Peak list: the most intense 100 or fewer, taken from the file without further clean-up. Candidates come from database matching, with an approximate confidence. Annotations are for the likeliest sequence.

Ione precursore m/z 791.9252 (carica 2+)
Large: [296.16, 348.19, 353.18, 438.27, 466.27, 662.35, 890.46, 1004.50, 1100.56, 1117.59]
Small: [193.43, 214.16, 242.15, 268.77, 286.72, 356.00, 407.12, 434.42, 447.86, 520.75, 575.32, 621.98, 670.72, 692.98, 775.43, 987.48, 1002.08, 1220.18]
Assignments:
242.15: LAG internal
296.16: b3
348.19: y3
353.18: b4
438.27: a5
466.27: b5
575.32: y5
662.35: y6
775.43: y7
890.46: y8
987.48: y9-17
1004.50: y9
1100.56: y10-17
1117.59: y10
Proposed peptides:
- (-17.03)-QLAGILNDLSNLSNK, 0.99
Modifications: cyclisation to pyroglutamate on the N-terminus
Elemental formula: C68H115N19O24
Intensity explained: 82%
Protein match: Ribosomal RNA-processing protein 12 (RRP12, Q12754)
Organism: Saccharomyces cerevisiae
Order not fixed by the main ion series: Q1-A3, N11-L12, S13-K15

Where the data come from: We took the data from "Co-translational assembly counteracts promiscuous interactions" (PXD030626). The sample derives from Saccharomyces cerevisiae. Sample details: material: affinity pull-down eluate. Enzyme used for proteolysis: trypsin. Source instrument: Orbitrap Fusion Lumos. Where isotope peaks gave a fragment's charge, it was converted to its singly charged m/z.